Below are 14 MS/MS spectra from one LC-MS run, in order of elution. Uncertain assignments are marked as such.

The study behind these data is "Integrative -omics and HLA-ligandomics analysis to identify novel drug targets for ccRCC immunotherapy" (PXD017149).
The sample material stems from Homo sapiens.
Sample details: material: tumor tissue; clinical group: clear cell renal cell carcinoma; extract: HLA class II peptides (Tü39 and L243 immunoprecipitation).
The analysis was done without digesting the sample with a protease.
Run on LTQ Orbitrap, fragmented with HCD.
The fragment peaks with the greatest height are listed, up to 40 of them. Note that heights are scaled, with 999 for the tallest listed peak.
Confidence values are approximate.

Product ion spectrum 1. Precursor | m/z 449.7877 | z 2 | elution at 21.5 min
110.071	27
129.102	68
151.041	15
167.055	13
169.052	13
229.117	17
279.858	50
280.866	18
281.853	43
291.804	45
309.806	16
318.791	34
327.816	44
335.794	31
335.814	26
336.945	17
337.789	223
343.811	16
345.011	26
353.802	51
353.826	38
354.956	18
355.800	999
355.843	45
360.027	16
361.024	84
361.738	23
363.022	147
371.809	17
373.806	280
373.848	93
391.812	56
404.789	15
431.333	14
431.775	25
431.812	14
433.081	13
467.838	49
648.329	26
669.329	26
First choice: unassigned
Neutral mass: 897.561 Da

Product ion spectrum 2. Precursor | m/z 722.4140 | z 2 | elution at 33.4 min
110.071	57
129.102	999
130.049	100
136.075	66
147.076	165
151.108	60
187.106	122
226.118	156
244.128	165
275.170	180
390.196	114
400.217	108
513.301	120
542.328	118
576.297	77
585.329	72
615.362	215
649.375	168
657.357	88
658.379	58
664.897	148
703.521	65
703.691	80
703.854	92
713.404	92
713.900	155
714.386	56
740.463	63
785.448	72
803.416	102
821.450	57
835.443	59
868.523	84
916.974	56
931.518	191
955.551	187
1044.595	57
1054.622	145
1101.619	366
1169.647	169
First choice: DVKGIKVQSVDKQ
P(correct): 99%
Neutral mass: 1442.813 Da; Order not fixed by the main ion series: none
Annotation:
1101.619 → y10+
615.362 → y11++
931.518 → y8+
955.551 → b9+
275.170 → y2+
1169.647 → b11+
649.375 → b12++
147.076 → y1+
244.128 → int DK
713.900 → precursor-NH3++
664.897 → y12++
1054.622 → b10+
187.106 → a2+
513.301 → b5+
390.196 → y3+
400.217 → b4+
803.416 → y7+
130.049 → y1-NH3+
713.404 → precursor-H2O++
868.523 → b8+
576.297 → y5+
585.329 → b11++
740.463 → b7+
1044.595 → y9+

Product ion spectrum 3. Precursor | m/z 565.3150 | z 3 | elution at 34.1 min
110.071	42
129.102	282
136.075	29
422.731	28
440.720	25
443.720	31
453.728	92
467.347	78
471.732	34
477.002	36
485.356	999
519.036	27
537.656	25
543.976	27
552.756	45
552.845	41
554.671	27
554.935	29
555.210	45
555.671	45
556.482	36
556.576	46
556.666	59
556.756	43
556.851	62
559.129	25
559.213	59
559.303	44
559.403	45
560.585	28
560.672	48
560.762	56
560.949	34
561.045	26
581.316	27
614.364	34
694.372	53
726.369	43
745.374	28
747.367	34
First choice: no confident match
Neutral mass: 1692.923 Da

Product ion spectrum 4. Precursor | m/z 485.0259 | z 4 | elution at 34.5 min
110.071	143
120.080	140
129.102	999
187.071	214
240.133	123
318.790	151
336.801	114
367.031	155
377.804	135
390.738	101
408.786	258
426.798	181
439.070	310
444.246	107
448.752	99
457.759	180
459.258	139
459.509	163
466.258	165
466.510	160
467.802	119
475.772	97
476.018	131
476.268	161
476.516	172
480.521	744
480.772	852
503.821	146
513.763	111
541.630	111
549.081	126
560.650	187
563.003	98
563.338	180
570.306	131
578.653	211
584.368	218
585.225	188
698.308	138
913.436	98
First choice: EKGKNIKIISKIENHEG
P(correct): 90%
Neutral mass: 1936.074 Da; Order not fixed by the main ion series: E1-K2, G3-K7, S10-K11, E13-G17
Annotation:
480.772 → precursor-NH3++++
480.521 → precursor-H2O++++
187.071 → y2-H2O+
585.225 → y5+
560.650 → y15+++
503.821 → b9-H2O++
110.071 → H immonium
698.308 → y6+
570.306 → y10++
240.133 → b2-H2O+
513.763 → y9++
390.738 → b7-H2O++
913.436 → y8+

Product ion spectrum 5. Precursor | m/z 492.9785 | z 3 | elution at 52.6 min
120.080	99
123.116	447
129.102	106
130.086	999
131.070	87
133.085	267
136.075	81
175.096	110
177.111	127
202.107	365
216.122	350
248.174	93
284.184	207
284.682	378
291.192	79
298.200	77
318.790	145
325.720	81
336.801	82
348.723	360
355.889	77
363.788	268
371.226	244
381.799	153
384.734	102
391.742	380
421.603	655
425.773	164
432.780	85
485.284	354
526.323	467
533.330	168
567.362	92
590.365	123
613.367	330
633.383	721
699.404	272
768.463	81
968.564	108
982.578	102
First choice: none found
Neutral mass: 1475.914 Da

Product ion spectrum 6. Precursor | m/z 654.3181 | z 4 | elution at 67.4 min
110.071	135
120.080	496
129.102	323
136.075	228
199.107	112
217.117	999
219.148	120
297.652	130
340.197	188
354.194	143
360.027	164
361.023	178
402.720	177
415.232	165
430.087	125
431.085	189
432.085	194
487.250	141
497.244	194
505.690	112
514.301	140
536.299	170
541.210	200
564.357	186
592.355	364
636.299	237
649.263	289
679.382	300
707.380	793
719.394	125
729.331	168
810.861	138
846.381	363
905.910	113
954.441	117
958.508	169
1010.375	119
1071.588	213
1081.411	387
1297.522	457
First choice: DPQRPIPPGLFVPECDAHGHYAPT
P(correct): 90%
Neutral mass: 2613.243 Da; Order not fixed by the main ion series: D1-R4, P8-G9, F11-V12, P13-A22, P23-T24
Annotation:
217.117 → y2+
707.380 → b6+
120.080 → F immonium
1297.522 → y12+
592.355 → int PQRPI
679.382 → a6+
649.263 → y12++
136.075 → Y immonium
1071.588 → b10+
497.244 → b4+
402.720 → b7++
536.299 → b10++
958.508 → b9+
415.232 → int PGLF
354.194 → b6++
514.301 → int PGLFV
110.071 → H immonium
297.652 → b5++
954.441 → y18++
905.910 → y17++
199.107 → y2-H2O+

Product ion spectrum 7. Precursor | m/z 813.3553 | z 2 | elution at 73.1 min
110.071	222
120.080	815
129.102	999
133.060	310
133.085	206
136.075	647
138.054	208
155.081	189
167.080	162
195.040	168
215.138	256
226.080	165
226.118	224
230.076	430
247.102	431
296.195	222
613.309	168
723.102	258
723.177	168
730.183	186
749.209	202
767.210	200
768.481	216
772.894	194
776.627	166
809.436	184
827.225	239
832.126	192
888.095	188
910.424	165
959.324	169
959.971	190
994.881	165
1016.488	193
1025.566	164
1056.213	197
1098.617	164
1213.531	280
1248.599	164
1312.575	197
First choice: unknown
Neutral mass: 1624.696 Da

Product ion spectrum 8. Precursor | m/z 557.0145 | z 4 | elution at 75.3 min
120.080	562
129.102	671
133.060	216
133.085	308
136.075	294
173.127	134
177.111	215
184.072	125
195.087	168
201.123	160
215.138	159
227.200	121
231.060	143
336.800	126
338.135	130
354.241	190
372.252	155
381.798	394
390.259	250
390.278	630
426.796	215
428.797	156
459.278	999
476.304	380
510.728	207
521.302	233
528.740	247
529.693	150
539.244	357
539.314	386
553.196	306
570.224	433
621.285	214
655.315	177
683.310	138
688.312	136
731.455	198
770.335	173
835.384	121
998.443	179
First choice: DDLKTDFYKDLTSLGHNEN
P(correct): 99%
Neutral mass: 2224.029 Da; Order not fixed by the main ion series: L3-D6, K9-D10, L11-T12, G15-N17
Annotation:
120.080 → F immonium
570.224 → y5+
553.196 → y5-NH3+
136.075 → Y immonium
133.060 → y1+
621.285 → b10++
998.443 → b8+
655.315 → b17+++
770.335 → y7+
231.060 → b2+
683.310 → y6+
688.312 → b6+
835.384 → b7+

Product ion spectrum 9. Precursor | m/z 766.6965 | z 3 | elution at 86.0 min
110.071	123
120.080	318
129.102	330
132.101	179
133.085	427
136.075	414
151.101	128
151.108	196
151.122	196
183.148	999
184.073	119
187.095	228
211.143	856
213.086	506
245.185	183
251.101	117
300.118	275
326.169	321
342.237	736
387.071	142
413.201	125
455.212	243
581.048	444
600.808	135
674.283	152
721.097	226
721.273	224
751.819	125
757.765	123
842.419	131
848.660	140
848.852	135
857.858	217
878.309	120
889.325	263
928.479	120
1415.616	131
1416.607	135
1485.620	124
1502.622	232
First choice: unknown
Neutral mass: 2297.068 Da

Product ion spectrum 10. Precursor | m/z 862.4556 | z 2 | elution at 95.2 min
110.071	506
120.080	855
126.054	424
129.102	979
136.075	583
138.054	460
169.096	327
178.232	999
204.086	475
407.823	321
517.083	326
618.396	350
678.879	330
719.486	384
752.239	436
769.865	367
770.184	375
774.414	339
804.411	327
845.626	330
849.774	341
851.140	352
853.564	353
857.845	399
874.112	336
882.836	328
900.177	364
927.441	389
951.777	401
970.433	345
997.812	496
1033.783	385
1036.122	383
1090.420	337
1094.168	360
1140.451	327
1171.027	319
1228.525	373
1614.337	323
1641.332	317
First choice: unassigned
Neutral mass: 1722.897 Da

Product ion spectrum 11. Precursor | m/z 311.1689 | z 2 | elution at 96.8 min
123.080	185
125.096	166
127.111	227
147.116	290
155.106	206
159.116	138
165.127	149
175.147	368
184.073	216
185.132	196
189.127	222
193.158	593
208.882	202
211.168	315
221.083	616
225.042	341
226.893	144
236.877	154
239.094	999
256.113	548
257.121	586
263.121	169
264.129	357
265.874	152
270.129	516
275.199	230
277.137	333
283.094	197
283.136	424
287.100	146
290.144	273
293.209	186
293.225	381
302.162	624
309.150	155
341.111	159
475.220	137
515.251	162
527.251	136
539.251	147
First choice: no peptide assigned
Neutral mass: 620.323 Da

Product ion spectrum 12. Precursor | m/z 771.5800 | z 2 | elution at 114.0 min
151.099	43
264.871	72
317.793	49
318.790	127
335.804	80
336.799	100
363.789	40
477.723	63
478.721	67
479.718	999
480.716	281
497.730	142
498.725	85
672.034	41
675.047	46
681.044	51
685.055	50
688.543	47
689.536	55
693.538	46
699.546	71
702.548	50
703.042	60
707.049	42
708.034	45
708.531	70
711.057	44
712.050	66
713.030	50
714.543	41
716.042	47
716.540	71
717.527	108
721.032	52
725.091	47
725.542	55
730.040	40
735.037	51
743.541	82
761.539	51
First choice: unknown
Neutral mass: 1541.145 Da

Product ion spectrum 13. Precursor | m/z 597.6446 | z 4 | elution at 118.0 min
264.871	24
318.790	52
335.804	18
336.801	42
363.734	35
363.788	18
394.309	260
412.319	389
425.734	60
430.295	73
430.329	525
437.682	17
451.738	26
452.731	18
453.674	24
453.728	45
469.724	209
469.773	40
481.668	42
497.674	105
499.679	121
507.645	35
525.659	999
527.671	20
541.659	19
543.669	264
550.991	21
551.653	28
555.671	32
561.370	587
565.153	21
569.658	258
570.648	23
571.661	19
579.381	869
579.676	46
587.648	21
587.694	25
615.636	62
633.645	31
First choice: unknown
Neutral mass: 2386.549 Da

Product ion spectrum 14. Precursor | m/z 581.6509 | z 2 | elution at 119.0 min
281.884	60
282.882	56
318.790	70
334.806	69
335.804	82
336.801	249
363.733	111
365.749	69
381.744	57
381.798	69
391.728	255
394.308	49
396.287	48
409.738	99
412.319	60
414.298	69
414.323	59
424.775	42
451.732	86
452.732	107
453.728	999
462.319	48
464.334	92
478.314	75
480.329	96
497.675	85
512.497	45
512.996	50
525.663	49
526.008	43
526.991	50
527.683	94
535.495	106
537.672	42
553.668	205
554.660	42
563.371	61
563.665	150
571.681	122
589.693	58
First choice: none found
Neutral mass: 1161.287 Da